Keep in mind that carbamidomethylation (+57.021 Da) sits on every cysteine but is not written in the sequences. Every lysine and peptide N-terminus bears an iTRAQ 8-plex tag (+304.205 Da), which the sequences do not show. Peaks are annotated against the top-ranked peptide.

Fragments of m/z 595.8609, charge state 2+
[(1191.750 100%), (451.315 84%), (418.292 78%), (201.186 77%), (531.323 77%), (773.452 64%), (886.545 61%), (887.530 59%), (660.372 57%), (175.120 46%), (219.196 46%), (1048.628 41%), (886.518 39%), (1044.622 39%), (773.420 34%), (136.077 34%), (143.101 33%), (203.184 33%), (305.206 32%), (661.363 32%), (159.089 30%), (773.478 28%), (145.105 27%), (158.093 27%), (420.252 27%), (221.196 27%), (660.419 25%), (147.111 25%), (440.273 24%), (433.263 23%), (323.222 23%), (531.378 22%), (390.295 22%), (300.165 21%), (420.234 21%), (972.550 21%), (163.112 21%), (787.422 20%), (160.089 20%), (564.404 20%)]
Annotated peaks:
  175.12 y1
  531.32 y5
  660.37 y6
  773.45 y7
  418.29 b1
  531.38 b2
  660.42 b3
  158.09 y1-17
  390.30 a1
Peptide: ILEGLVSR - 0.99
Formula: C46[13C]7H95N14[15N]O15; Calculated monoisotopic mass: 1189.7337 Da; Bond coverage: 4 of 7; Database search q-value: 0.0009; Measured neutral mass: 1189.707 Da; Stretches of unproven order: G4-S7

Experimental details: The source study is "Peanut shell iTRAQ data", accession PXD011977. The sample under study is from Arachis hypogaea. The proteins were cleaved with trypsin. Acquisition instrument: TripleTOF 5600.